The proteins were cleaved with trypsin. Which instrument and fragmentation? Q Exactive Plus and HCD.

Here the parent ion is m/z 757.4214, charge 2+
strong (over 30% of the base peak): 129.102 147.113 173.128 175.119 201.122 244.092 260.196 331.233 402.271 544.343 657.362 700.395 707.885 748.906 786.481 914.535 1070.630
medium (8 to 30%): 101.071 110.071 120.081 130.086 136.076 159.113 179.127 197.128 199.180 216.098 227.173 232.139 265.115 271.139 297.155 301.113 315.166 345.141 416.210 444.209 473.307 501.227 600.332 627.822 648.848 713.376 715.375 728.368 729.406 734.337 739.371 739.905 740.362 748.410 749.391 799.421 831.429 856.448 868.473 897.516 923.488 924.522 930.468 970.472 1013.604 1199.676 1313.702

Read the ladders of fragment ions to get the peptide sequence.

In neutral form, the 2+ precursor at m/z 757.4214 has a mass of 1512.828 Da.

y ladder, read from the C-terminal end, beginning with water plus a proton (19.018):
y1 147.113: +128.095 = K
y2 260.196: +113.083 = L/I
y3 331.233: +71.037 = A
y4 402.271: +71.038 = A
y5 473.307: +71.036 = A
y6 544.343: +71.036 = A
y? 786.481: +242.138 = possibly E + L/I, or K + N
y? 914.535: +128.054 = Q
y? 1013.604: +99.069 = V
y? 1070.630: +57.026 = G
y? 1199.676: +129.046 = E
y? 1313.702: +114.026 = N
Remainder from the last y ion to MH+: 200.13 = possibly L/I + S, or T + V

b series, reading in from the N-terminus, initial value a proton (1.007):
b2 201.122: +200.115 = possibly L/I + S, or T + V
b3 315.166: +114.044 = N
b4 444.209: +129.043 = E
b5 501.227: +57.018 = G
b7 728.368: +227.141 = possibly A + R, or L/I + N, or Q + V

Combined: [200.115]NEGVQ[242.138]AAAALK. These steps give only the mass of each gap. L = Leu or Ile.

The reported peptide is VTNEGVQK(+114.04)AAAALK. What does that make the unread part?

VT accounts for the 200.115 gap (calc. 200.116).
K(+114.04) accounts for the 242.138 gap (calc. 242.138).
Peptide mass: 1512.826 Da (calculated).

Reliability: 99%
Labelled peaks:
m/z 1070.630: y10
m/z 657.362: y12++
m/z 707.885: y13++
m/z 914.535: y8
m/z 129.102: y1-H2O
m/z 147.113: y1
m/z 260.196: y2
m/z 544.343: y6
m/z 786.481: y7
m/z 331.233: y3
m/z 402.271: y4
m/z 244.092: int NE
m/z 173.128: a2
m/z 748.906: precursor-NH3++
m/z 201.122: b2
m/z 648.848: y12-NH3++
m/z 1013.604: y9
m/z 315.166: b3
m/z 473.307: y5
m/z 444.209: b4
m/z 216.098: int TN
m/z 130.086: y1-NH3
m/z 297.155: b3-H2O
m/z 897.516: y8-NH3
m/z 600.332: y11++
m/z 1199.676: y11
m/z 748.410: precursor-H2O++
m/z 101.071: Q immonium
m/z 301.113: int NEG
m/z 627.822: b12++
m/z 345.141: int TNE
m/z 1313.702: y12
m/z 416.210: a4
m/z 501.227: b5
m/z 728.368: b7